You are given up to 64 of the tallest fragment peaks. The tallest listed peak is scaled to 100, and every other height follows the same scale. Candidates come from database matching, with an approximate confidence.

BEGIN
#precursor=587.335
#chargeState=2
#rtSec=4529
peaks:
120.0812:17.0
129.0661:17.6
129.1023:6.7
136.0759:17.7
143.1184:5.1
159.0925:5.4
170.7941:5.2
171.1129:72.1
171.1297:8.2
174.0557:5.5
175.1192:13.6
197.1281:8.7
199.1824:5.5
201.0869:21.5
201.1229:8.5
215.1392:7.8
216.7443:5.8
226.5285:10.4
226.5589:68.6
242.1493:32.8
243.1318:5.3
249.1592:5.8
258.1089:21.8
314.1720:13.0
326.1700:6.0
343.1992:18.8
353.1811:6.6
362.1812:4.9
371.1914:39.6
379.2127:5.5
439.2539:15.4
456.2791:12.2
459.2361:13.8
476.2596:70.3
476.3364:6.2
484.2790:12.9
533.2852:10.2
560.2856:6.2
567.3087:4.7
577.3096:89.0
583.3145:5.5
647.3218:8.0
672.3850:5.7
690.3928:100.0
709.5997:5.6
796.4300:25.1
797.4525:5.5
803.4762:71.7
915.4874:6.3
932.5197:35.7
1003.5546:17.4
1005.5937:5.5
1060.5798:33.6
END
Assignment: LGAELLTPFGR - 0.85 or LGAEILTPFGR - 0.15
Mass alone cannot separate the I and L versions.
Modifications: none; Formula: C54H88N14O15; Calculated mass: 1172.6554 Da; Intensity explained: 76%; Backbone bonds with an ion: 9 of 10; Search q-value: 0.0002; Residues whose order the peaks leave open: F9-G10
Ion assignments for the leading candidate: 175.1192 y1; 379.2127 y3; 476.2596 y4; 577.3096 y5; 690.3928 y6; 803.4762 y7; 932.5197 y8; 1003.5546 y9; 1060.5798 y10; 171.1129 b2; 242.1493 b3; 371.1914 b4; 484.2790 b5; 362.1812 y3-NH3; 459.2361 y4-NH3; 560.2856 y5-NH3; 672.3850 y6-H2O; 915.4874 y8-NH3; 353.1811 b4-H2O; 143.1184 a2; 343.1992 a4; 456.2791 a5; 129.0661 int GA; 197.1281 int LT-H2O; 201.0869 int AE; 215.1392 int LT; 243.1318 int EL; 258.1089 int GAE; 314.1720 int AEL; 120.0812 F immonium

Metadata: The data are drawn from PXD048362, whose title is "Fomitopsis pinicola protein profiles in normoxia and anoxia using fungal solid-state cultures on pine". The sample was prepared from Fomitopsis pinicola. The digest was prepared with trypsin. Acquired on Orbitrap Exploris 480.